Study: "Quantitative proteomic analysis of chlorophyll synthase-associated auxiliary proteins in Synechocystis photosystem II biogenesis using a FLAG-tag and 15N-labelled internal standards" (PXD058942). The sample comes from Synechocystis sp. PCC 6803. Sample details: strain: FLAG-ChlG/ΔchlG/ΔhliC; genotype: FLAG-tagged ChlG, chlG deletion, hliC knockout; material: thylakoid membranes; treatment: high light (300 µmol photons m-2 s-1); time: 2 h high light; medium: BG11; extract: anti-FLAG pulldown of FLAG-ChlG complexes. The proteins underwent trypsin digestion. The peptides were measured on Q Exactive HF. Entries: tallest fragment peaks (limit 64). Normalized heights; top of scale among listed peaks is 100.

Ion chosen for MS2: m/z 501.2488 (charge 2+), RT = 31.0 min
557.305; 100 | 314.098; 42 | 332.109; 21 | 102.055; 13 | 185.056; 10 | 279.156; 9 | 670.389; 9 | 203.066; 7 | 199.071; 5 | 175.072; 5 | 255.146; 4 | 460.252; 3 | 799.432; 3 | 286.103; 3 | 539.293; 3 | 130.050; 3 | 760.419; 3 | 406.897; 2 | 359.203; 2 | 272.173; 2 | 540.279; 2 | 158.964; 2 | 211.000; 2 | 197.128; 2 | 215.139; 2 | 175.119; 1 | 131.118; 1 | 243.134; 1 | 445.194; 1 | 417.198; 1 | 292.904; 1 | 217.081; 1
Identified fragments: [(102.055, "immonium E"), (175.072, "a2"), (175.119, "y1"), (185.056, "b2-H2O"), (199.071, "SE-H2O internal"), (203.066, "b2"), (215.139, "EI-CO internal"), (217.081, "SE internal"), (243.134, "EI internal"), (255.146, "y2-NH3"), (272.173, "y2"), (279.156, "y5++"), (314.098, "b3-H2O"), (332.109, "b3"), (359.203, "y3"), (417.198, "a4"), (445.194, "b4"), (460.252, "y4"), (539.293, "y5-H2O"), (540.279, "y5-NH3"), (557.305, "y5"), (670.389, "y6"), (799.432, "y7")]
Candidate peptides:
#1 DSEIPTSPR (confidence 0.99)
PTMs: none
Calculated mass: 1000.4825 Da
Share of listed intensity explained: 93%
Backbone bonds with an ion: 7 of 8
From protein: Photosystem I reaction center subunit III (psaF, P29256)
Residues: 157-165
Protein's organism: Synechocystis sp.
Precursor neutral mass: 1000.483 Da
Order taken from the database: D1-S2